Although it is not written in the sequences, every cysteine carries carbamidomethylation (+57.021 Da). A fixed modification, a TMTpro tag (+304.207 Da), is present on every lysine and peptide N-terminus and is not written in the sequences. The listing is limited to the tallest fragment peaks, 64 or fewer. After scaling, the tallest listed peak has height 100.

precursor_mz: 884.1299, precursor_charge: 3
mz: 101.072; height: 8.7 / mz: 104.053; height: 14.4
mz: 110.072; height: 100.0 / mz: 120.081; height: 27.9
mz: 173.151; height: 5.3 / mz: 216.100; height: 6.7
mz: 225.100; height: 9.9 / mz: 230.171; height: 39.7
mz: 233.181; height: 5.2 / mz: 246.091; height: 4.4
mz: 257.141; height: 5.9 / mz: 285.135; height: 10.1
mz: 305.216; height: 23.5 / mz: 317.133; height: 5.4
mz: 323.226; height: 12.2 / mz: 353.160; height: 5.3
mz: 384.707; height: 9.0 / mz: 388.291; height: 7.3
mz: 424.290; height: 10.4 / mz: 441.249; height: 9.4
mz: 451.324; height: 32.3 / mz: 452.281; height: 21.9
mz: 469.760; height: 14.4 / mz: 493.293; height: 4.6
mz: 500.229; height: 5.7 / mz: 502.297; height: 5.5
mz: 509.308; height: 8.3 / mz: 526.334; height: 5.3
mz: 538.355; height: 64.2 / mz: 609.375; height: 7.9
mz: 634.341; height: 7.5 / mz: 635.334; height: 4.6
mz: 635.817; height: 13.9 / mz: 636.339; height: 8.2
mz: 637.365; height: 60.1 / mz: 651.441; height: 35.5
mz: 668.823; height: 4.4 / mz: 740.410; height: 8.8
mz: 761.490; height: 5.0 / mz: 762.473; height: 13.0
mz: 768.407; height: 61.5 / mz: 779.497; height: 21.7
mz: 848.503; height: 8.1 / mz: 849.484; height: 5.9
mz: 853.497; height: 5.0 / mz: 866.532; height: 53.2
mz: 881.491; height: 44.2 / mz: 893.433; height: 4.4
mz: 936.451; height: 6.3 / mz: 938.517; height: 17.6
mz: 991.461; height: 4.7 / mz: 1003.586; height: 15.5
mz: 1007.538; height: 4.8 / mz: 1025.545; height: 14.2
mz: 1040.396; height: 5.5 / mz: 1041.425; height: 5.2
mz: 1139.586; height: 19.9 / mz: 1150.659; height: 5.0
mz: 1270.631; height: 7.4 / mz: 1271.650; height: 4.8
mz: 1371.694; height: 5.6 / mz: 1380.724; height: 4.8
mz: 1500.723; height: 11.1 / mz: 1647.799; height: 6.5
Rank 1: FGQMLGSNMTEFHSQISK, probability 99%
Mods: only the fixed ones
Molecular formula: C104[13C]14H186N26[15N]4O34S2
Explained intensity: 81%
Protein's organism: Mus musculus
Fragment matches: 451.324: y1 | 538.355: y2 | 651.441: y3 | 779.497: y4 | 866.532: y5 | 1003.586: y6 | 502.297: y6++ | 1150.659: y7 | 452.281: b1 | 509.308: b2 | 637.365: b3 | 768.407: b4 | 881.491: b5 | 938.517: b6 | 1025.545: b7 | 1139.586: b8 | 1270.631: b9 | 1371.694: b10 | 1500.723: b11 | 1647.799: b12 | 936.451: b14++ | 761.490: y4-H2O | 762.473: y4-NH3 | 493.293: y6-H2O++ | 1007.538: b7-H2O | 991.461: b15-H2O++ | 424.290: a1 | 609.375: a3 | 740.410: a4 | 853.497: a5 | 216.100: int(SQ) | 225.100: int(HS) | 246.091: int(NM) | 257.141: int(FH-CO) | 285.135: int(FH) | 353.160: int(HSQ) | 500.229: int(FHSQ) | 101.072: Imm-Q | 104.053: Imm-M | 110.072: Imm-H | 120.081: Imm-F | 305.216: intact tag

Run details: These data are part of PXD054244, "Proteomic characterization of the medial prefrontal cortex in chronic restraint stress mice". The biological source of the sample is Mus musculus. Experimental condition: material: medial prefrontal cortex. The protease used was trypsin. Instrument = Orbitrap Fusion Lumos.